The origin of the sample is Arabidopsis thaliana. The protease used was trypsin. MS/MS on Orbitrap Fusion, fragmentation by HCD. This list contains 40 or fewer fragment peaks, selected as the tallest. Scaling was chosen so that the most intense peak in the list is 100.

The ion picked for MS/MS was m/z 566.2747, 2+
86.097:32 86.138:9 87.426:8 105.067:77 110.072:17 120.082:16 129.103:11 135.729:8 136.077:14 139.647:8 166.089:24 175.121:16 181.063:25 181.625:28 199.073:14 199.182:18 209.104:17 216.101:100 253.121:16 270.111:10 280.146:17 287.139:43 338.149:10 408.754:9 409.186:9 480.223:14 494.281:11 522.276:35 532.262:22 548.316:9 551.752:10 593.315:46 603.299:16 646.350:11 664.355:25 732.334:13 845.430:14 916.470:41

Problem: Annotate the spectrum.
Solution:
166.089 → y1
253.121 → y2
532.262 → y5
603.299 → y6
732.334 → y7
845.430 → y8
916.470 → y9
216.101 → b2
287.139 → b3
199.073 → b2-NH3
270.111 → b3-NH3
280.146 → internal AHA
338.149 → internal EAH
86.097 → imm L/I
110.072 → imm H
120.082 → imm F

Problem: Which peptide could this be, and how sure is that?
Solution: SQALEAHAASF
Estimated confidence: 99%
Other candidates: none found

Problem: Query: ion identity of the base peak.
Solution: m/z 216.101 is labelled b2, which refers to the first 2 residues (SQ), charge 1+.